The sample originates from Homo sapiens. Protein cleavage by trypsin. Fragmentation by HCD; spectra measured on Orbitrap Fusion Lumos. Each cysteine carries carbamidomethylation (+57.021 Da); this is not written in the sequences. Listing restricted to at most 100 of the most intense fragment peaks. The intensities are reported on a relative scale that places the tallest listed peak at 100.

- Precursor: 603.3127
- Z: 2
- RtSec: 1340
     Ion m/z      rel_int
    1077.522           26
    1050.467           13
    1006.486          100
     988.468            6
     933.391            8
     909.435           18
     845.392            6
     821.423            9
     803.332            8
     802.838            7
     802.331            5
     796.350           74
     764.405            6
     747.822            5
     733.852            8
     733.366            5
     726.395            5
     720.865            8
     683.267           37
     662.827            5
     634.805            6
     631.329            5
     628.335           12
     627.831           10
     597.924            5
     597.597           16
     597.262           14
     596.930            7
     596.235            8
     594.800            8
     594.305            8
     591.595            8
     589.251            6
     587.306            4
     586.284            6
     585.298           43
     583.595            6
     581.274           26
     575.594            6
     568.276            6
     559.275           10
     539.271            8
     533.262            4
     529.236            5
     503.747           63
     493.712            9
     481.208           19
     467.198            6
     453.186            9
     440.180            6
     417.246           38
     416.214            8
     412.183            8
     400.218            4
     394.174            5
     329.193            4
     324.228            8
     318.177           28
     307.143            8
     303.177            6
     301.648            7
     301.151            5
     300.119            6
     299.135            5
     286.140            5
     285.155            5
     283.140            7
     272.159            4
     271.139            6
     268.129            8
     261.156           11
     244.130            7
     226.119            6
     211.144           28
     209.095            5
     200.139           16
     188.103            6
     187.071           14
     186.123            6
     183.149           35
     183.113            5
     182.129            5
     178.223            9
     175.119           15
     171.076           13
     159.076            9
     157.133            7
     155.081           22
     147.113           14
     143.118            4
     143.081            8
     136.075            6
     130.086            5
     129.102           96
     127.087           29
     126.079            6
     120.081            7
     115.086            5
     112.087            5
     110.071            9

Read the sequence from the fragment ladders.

The precursor ion at m/z 603.3127 carries charge 2+, so its neutral mass is 1204.611 Da.

Stepping through the y ions from the C-terminus, beginning from water plus a proton (19.018):
y1 147.113: +128.095 = K
y2 307.143: +160.030 = C(+57.02)
y3 394.174: +87.031 = S
y4 481.208: +87.034 = S
y5 596.235: +115.027 = D
y6 683.267: +87.032 = S
y7 796.350: +113.083 = L/I
y8 909.435: +113.085 = L/I
y9 1006.486: +97.051 = P
y10 1077.522: +71.036 = A
Between the last y ion and the whole peptide (MH+): 128.10 = K

The peptide comes out as KAPILSDSSCK, calculated mass 1204.612 Da. The ladders do not distinguish L from I.

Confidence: 99%
What each peak is: 129.10 is y1-H2O, 130.09 is y1-NH3, 147.11 is y1, 182.13 is b2-H2O, 183.11 is b2-NH3, 200.14 is b2, 307.14 is y2, 324.23 is PIL internal, 394.17 is y3, 481.21 is y4, 503.75 is y9++, 539.27 is y10++, 594.31 is precursor-H2O++, 594.80 is precursor-NH3++, 596.24 is y5, 683.27 is y6, 796.35 is y7, 909.44 is y8, 988.47 is y9-H2O, 1006.49 is y9, 1077.52 is y10